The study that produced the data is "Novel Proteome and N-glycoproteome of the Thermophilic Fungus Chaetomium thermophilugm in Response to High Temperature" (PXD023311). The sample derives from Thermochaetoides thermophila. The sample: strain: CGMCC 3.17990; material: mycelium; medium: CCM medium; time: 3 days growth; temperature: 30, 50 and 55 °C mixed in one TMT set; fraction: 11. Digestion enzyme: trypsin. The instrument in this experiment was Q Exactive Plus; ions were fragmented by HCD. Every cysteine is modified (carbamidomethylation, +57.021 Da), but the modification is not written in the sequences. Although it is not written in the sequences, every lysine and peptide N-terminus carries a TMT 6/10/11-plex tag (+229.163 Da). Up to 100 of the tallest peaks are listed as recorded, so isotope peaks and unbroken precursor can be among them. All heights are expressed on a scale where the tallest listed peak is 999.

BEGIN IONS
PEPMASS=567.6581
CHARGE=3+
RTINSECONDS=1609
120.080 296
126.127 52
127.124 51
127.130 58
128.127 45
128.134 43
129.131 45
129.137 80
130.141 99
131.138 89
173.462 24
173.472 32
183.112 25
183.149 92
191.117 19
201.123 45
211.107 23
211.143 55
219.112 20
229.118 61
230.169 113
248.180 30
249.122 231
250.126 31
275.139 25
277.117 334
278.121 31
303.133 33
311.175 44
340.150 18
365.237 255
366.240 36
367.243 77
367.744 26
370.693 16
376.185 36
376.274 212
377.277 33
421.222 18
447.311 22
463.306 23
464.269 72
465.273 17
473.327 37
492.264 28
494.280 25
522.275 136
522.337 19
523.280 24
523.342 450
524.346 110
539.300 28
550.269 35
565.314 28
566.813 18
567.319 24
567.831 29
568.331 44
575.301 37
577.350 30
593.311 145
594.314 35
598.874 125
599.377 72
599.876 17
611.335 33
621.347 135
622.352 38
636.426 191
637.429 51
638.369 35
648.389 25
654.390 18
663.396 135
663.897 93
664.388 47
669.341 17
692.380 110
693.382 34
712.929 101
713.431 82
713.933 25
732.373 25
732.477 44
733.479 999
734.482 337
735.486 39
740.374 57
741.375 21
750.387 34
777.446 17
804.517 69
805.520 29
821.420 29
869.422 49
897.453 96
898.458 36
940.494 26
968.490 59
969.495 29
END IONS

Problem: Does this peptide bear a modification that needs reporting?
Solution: No modification to report.

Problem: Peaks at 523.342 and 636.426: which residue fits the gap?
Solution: The difference is 113.084, which corresponds to leucine or isoleucine (L/I), residue mass 113.084.

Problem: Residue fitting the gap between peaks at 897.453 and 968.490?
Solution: It works out to 71.037, which fits alanine (A) (residue mass 71.037).

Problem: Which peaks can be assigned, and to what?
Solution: y1 +K 376.274; y2 +F 523.342; y3 +L 636.426; y4 +P 733.479; y4^2 367.243; y5 +A 804.517; b5 897.453; b6 +A 968.490; a3 577.350; a6 940.494; internal PL-28 183.149; internal EV-28 201.123; internal EV-18 211.107; internal PL 211.143; internal EV 229.118; immonium F 120.080; intact tag 230.169; tag reporter 126.127; tag reporter 127.124; tag reporter 127.130; tag reporter 128.127; tag reporter 128.134; tag reporter 129.131; tag reporter 129.137; tag reporter 130.141; tag reporter 131.138; y4^2 isotope 367.744; y1 isotope 377.277; y2 isotope 524.346; y3 isotope 637.429; y4 isotope 734.482; y4 2nd isotope 735.486; y5 isotope 805.520; b5 isotope 898.458; b6 isotope 969.495

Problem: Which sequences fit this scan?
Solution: FEVEYAPLFK
Conf.: strong
Runners-up: none close

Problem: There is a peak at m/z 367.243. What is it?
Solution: The annotation at m/z 367.243 is y4^2, which stands for the last 4 residues (PLFK), charge 2+.

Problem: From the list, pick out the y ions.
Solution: y1, y2, y3, y4 and y5.

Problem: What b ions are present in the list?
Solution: b5 and b6.